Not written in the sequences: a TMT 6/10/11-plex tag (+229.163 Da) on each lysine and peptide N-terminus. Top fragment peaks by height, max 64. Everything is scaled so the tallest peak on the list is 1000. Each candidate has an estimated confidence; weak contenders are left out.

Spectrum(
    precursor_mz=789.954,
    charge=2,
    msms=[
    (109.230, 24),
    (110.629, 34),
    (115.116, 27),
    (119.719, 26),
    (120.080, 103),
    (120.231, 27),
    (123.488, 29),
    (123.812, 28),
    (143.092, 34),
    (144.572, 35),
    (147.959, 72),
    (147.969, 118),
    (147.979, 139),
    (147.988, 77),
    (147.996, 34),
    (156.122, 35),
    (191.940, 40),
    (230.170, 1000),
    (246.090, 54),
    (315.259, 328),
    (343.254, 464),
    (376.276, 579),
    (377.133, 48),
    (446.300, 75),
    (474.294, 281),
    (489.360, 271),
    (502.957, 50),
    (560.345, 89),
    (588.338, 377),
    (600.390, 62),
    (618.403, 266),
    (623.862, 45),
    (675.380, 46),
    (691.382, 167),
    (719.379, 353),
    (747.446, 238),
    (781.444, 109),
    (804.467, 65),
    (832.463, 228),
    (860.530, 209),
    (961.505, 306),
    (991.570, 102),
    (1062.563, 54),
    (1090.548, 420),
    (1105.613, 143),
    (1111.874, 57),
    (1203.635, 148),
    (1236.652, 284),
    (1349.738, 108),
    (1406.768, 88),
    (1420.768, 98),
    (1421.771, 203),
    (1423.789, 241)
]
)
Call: IMNMIEEIK (99%)
Chemical formula: C64[13C]8H125N13[15N]2O19S2
Calculated mass: 1577.8927 Da
Bond coverage: 8 of 8
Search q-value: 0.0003
Measured neutral mass: 1577.893 Da
Stretches of unproven order: none
Peaks accounted for: 230.170 is tag ion, 246.090 is internal MN, 315.259 is a1+, 343.254 is b1+, 376.276 is y1+, 377.133 is internal MNM, 446.300 is a2+, 474.294 is b2+, 489.360 is y2+, 560.345 is a3+, 588.338 is b3+, 600.390 is y3-H2O+, 618.403 is y3+, 691.382 is a4+, 719.379 is b4+, 747.446 is y4+, 781.444 is precursor-NH3++, 804.467 is a5+, 832.463 is b5+, 860.530 is y5+, 961.505 is b6+, 991.570 is y6+, 1090.548 is b7+, 1105.613 is y7+, 1203.635 is b8+, 1236.652 is y8+

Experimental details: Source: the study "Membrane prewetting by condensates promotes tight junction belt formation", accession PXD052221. The sample was sourced from Canis lupus familiaris. Recorded for this sample: strain: MDCK-II. Proteins were subjected to digestion with trypsin. Instrument used: Orbitrap Fusion Lumos.